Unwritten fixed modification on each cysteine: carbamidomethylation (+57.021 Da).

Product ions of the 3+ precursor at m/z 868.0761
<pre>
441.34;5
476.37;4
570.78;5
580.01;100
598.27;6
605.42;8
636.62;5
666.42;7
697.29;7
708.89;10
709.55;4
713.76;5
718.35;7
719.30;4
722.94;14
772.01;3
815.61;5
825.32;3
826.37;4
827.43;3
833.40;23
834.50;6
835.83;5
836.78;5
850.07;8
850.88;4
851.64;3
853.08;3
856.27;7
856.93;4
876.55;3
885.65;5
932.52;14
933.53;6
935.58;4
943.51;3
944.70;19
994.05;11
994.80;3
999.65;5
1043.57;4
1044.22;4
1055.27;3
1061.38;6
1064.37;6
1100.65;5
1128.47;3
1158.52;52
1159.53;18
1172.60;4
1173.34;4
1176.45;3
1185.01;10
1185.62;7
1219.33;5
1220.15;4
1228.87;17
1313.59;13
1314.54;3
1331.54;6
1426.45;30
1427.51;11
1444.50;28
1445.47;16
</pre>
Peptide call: EEEEVVEEDKDLPEVDLEELSK, 99%
Calculated monoisotopic mass: 2601.2069 Da
Bond coverage: 14 of 21
Order taken from the database: E3-V5, D9-D11, P13-E14
Marked peaks: 476.37 (y4), 580.01 (y10++), 598.27 (b5-H2O), 605.42 (y5), 666.42 (b11++), 697.29 (b6-H2O), 718.35 (y6), 719.30 (y6 isotope), 722.94 (b12++), 815.61 (y14++), 826.37 (b7-H2O), 833.40 (y7), 834.50 (y7 isotope), 835.83 (b14++), 932.52 (y8), 933.53 (y8 isotope), 944.70 (y16++), 994.05 (y17++), 999.65 (b17++), 1128.47 (b19++), 1158.52 (y10), 1159.53 (y10 isotope), 1172.60 (y20++), 1185.01 (b20++), 1228.87 (b21++), 1313.59 (b11-H2O), 1331.54 (b11), 1444.50 (b12), 1445.47 (b12 isotope)

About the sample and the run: Species sampled: Saccharomyces cerevisiae. Conditions of this sample: material: daughter cells; treatment: alpha-factor synchronization; time: one cell cycle after G1 release; fraction: fraction 1. Proteolytic enzyme: trypsin. The instrument was LTQ Orbitrap. Fragment m/z values are accurate only to about 0.5.